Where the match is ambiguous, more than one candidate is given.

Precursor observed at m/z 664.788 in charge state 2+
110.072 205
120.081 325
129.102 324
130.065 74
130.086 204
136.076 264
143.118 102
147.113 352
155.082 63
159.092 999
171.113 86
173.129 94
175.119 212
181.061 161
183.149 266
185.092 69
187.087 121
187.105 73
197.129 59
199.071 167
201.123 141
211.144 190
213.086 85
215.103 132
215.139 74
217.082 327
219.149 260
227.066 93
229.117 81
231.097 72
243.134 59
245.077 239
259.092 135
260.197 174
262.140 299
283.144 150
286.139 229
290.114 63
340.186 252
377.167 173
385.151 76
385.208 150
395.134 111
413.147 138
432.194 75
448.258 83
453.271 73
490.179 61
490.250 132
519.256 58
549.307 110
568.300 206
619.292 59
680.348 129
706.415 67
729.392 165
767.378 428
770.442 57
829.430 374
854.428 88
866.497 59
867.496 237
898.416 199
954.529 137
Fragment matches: 147.11 -> y_1, 260.20 -> y_2, 448.26 -> y_4, 549.31 -> y_5, 680.35 -> y_6, 767.38 -> y_7, 898.42 -> y_8, 245.08 -> b_2, 129.10 -> y_1-H2O, 130.09 -> y_1-NH3, 227.07 -> b_2-H2O, 413.15 -> b_3-H2O, 217.08 -> a_2, 290.11 -> MTG internal, 159.09 -> imm. W
Ranking:
1) EDWMSMTGMLK: 99%
Share of listed intensity explained: 36%
Backbone bonds with an ion: 8 of 10
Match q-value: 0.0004
Order taken from the database: E1-D2, G8-M9

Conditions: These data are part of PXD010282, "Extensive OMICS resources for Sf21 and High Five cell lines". The study's record names Spodoptera frugiperda and Trichoplusia ni. Sample conditions: strain: Sf21; material: cells; extract: tryptic peptides, high pH reversed-phase prefractionated; method: MaxQuant Andromeda peak list, HCD FTMS. Digestion was done with trypsin. Fragment peaks have been charge-reduced to 1+ wherever their charge could be determined.